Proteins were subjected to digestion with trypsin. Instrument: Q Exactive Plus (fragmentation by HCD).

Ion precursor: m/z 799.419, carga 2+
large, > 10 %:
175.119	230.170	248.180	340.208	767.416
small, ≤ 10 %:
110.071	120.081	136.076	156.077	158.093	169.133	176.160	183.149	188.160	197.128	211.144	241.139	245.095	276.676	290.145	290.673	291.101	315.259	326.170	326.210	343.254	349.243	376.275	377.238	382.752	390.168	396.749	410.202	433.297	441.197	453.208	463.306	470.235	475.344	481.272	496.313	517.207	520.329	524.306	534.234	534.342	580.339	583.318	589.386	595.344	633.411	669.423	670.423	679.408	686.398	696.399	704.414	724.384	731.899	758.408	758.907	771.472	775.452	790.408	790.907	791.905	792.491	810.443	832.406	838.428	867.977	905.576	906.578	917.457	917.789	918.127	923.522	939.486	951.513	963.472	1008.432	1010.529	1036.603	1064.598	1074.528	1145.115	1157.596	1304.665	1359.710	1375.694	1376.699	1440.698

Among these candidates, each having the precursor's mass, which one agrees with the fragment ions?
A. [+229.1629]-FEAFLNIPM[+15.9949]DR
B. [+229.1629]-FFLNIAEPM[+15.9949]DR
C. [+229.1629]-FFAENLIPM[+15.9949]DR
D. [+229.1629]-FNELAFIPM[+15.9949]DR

Final answer: C, [+229.1629]-FFAENLIPM[+15.9949]DR. Matched b and y fragment ions: 7 for A, 7 for B, 11 for C and 6 for D.

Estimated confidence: 99%
Fragment ions:
120.081,Imm-F
158.093,y1-NH3
175.119,y1
230.170,whole tag
290.145,y2
349.243,a1
377.238,b1
470.235,y4-CH4SO
496.313,a2
517.207,y4-NH3
524.306,b2
534.234,y4
583.318,y5-CH4SO
595.344,b3
696.399,y6-CH4SO
724.384,b4
767.416,prec-CH4SO^2+
790.408,prec-H2O^2+
790.907,prec-NH3^2+
810.443,y7-CH4SO
838.428,b5
923.522,a6
939.486,y8-CH4SO
951.513,b6
1010.529,y9-CH4SO
1036.603,a7
1064.598,b7
1074.528,y9
1157.596,y10-CH4SO
1359.710,b10-CH4SO